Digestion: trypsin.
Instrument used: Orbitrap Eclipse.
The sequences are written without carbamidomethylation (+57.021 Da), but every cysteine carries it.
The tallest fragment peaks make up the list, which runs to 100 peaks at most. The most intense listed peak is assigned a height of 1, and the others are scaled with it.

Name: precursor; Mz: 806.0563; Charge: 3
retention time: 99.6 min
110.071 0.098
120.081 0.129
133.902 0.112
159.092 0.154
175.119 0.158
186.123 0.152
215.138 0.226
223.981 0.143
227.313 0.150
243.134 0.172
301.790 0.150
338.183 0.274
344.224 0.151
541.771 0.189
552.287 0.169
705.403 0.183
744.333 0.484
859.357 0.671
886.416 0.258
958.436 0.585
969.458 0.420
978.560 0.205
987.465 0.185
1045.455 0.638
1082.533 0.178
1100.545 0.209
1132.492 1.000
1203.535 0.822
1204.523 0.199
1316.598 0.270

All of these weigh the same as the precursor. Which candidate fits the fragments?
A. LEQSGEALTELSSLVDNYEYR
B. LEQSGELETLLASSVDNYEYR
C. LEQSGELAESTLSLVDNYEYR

B. Counting the matched b and y ions gives 6 for A, 13 for B and 6 for C.

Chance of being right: 99%
Fragment ions:
| m/z | ion |
|---|---|
| 175.119 | y1 |
| 215.138 | a2 |
| 243.134 | b2 |
| 338.183 | y2 |
| 744.333 | y5 |
| 859.357 | y6 |
| 886.416 | b8 |
| 958.436 | y7 |
| 969.458 | b9-H2O |
| 987.465 | b9 |
| 1045.455 | y8 |
| 1082.533 | b10-H2O |
| 1100.545 | b10 |
| 1132.492 | y9 |
| 1203.535 | y10 |
| 1316.598 | y11 |